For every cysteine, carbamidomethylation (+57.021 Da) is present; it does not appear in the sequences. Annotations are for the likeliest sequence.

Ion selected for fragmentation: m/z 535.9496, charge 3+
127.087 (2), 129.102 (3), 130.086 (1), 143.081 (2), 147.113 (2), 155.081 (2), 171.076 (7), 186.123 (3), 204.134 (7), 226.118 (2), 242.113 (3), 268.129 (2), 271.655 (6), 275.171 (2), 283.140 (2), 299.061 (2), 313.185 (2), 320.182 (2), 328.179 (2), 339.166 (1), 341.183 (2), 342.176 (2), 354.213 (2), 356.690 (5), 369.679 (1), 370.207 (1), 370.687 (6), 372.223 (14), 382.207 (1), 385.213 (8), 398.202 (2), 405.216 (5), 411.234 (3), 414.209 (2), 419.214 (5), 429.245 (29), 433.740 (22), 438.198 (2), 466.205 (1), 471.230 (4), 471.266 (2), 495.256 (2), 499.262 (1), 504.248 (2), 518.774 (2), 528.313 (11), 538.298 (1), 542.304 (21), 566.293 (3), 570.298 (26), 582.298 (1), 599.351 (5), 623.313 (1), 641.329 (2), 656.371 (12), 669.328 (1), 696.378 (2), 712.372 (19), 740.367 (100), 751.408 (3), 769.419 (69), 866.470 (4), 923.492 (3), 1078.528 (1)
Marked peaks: y1 +K = 147.113, y2 +G = 204.134, y3 +A = 275.171, y4 +P = 372.223, y5 +G = 429.245, y6 +V = 528.313, y7 +A = 599.351, y8 +G = 656.371, y9 +P[Oxidation] = 769.419, y9^2 = 385.213, y10 +P = 866.470, y10^2 = 433.740, y11 +G = 923.492, y12^2 +P[Oxidation] = 518.774, b4 = 414.209, b5 +G = 471.230, b6 +V = 570.298, b7^2 +P[Oxidation] = 342.176, b8 +G = 740.367, b8^2 = 370.687, b9^2 +P = 419.214, b11^2 +P[Oxidation]G = 504.248, b12 +A = 1078.528, y1-H2O = 129.102, y1-NH3 = 130.086, y2-H2O = 186.123, y4-H2O = 354.213, a6 = 542.304, a8 = 712.372, int. GP-CO = 127.087, int. P[Oxidation]G-CO = 143.081, int. GP = 155.081, int. P[Oxidation]G = 171.076, int. GPA = 226.118, int. P[Oxidation]GA = 242.113, int. P[Oxidation]GP = 268.129, int. GPAG = 283.140, int. PP[Oxidation]GA = 339.166, int. P[Oxidation]GAV = 341.183, int. P[Oxidation]GAVG = 398.202, int. P[Oxidation]GPP[Oxidation]G = 438.198, int. PP[Oxidation]GAVG = 495.256
Match: AGERGVP[Oxidation]GPP[Oxidation]GAVGPAGK
P(correct): 90%
Monoisotopic mass: 1604.8271 Da | Bond coverage: 14 of 17 | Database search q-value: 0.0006 | Taxon: Homo sapiens | Residues whose order the peaks leave open: A1-R4

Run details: The origin of the sample is Homo sapiens. The sample: material: normal distant gastric mucosa ECM (decellularized); clinical group: gastric adenocarcinoma patient. The proteins were cleaved with trypsin. Fragmentation by HCD; spectra measured on Q Exactive.